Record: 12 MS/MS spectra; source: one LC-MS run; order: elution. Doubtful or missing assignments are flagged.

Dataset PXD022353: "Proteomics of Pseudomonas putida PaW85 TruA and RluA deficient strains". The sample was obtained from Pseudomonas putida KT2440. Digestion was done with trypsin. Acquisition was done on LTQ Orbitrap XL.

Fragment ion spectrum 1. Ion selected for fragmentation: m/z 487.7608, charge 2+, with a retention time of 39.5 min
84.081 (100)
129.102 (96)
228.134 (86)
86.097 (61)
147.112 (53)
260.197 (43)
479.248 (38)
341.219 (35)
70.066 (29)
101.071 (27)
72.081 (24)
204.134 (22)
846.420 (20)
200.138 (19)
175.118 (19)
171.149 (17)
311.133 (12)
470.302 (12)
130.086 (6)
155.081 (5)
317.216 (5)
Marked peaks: 147.112 (y1+ +K); 204.134 (y2+ +G); 317.216 (y3+ +L); 846.420 (y8+); 200.138 (b2+ +KA); 129.102 (y1-H2O+); 130.086 (y1-NH3+); 479.248 (parent-NH3++); 72.081 (imm(V)); 84.081 (imm(K-NH3)); 86.097 (imm(L/I))
Best hit: KADDVELGK
P(correct): 75%
Not ruled out: KGDEVELGK - 20%

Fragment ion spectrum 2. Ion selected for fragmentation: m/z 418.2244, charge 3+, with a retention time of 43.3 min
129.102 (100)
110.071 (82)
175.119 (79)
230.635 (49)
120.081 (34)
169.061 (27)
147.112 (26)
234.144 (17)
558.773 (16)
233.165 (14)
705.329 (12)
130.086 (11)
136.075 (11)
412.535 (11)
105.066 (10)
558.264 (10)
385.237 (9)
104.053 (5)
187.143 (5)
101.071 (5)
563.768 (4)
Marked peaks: no ion series assigned
Best hit: no confident match

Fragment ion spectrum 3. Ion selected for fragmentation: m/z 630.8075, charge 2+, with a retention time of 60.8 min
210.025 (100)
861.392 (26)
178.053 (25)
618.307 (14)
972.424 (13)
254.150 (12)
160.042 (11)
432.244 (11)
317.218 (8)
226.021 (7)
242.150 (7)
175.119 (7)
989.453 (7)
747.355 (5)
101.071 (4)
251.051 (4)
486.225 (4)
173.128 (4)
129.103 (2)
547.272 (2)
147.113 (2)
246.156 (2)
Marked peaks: no ion series assigned
Best hit: unidentified

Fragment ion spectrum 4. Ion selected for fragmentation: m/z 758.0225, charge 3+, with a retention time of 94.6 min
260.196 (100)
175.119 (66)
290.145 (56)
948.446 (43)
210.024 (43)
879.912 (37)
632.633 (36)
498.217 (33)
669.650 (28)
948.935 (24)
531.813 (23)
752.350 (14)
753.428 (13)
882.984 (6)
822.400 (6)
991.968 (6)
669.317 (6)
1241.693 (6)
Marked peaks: 175.119 (y1+ +R); 290.145 (y2+ +D); 822.400 (y14++); 879.912 (y15++ +D); 948.446 (y16++ +H); 632.633 (y16+++); 991.968 (b17++); 752.350 (parent-NH3+++)
Best hit: FTQHDEEVLEAQGQVRDDR
P(correct): 90%
Taxon: Pseudomonas putida

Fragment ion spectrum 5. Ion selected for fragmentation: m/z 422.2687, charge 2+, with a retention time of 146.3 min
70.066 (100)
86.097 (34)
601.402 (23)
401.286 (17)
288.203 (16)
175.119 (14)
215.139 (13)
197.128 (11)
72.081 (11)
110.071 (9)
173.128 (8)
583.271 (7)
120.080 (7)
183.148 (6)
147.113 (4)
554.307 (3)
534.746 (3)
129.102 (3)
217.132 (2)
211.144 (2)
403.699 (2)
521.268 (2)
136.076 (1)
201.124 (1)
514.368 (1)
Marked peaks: 175.119 (y1+ +R); 288.203 (y2+ +I); 401.286 (y3+ +L); 514.368 (y4+ +I); 215.139 (b2+ +TL); 197.128 (b2-H2O+); 86.097 (imm(L/I))
Best hit: TLDILIR
P(correct): 70%
Not ruled out: ITLDLLR - 10%

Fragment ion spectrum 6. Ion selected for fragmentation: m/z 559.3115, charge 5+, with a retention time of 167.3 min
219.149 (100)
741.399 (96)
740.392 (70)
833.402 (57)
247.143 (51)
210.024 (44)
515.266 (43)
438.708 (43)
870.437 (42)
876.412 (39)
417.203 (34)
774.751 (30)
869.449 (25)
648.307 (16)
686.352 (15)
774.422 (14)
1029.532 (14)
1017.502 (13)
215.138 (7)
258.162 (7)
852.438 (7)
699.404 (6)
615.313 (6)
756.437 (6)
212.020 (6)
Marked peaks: no ion series assigned
Best hit: no reliable match

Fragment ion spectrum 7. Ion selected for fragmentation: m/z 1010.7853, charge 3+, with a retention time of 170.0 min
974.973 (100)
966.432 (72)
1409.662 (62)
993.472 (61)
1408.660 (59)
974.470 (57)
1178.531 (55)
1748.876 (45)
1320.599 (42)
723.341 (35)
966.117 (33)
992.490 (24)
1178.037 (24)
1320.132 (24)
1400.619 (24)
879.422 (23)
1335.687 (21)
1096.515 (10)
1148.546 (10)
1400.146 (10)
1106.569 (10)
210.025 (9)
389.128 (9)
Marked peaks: no ion series assigned
Best hit: unassigned

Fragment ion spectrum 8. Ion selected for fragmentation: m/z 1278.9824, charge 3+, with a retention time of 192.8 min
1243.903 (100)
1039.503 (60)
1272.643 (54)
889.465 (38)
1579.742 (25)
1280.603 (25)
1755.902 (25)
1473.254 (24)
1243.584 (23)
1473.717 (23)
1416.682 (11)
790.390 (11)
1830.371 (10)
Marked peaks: no ion series assigned
Best hit: none found

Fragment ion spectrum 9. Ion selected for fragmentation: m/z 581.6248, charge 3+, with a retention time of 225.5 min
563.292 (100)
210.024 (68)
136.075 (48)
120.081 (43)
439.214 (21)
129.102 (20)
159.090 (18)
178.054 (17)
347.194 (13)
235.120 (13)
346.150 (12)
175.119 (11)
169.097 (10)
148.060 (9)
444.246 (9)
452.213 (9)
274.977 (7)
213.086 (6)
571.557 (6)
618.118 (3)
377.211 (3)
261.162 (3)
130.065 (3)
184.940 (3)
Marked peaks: no ion series assigned
Best hit: not identified

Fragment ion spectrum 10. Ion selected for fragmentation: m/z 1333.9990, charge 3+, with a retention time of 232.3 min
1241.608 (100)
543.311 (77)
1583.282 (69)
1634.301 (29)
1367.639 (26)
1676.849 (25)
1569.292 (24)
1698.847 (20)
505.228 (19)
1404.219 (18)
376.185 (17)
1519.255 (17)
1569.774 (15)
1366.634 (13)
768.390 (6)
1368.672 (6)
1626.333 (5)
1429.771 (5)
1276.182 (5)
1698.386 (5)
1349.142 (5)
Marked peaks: no ion series assigned
Best hit: unassigned

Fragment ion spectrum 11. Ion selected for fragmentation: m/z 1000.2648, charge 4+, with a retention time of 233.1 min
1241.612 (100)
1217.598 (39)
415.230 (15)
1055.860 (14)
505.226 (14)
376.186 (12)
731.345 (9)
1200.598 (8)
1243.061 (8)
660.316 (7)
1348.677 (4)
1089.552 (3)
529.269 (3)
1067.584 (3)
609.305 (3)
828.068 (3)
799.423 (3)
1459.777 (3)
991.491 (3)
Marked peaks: 415.230 (y4+); 529.269 (y5+ +N); 660.316 (y6+ +M); 731.345 (y7+ +A); 991.491 (y9+ +FL); 1217.598 (y11+ +PE); 609.305 (y11++)
Best hit: LM(+15.99)LSLLDRPYEWHPVDILKGGTETPEFLAMNPNGK
P(correct): 60%

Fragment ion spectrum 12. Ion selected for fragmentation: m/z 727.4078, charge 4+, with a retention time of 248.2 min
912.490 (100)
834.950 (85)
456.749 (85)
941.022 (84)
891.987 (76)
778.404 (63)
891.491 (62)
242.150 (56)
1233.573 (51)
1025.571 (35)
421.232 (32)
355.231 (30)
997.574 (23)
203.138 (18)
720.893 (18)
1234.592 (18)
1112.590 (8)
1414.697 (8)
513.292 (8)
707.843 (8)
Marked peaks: 997.574 (y9+); 1112.590 (y10+ +D); 720.893 (y13++ +SQI); 778.404 (y14++ +D); 834.950 (y15++ +L); 891.491 (y16++ +L); 941.022 (y17++ +V); 421.232 (b8++); 912.490 (b9+ +A); 456.749 (b9++); 1025.571 (b10+ +I); 513.292 (b10++); 242.150 (int(QI)); 891.987 (y16++ isotope)
Best hit: ALRDTGINAIVLLDSQIDHTTGLLSLR with an M+1 precursor
P(correct): 90%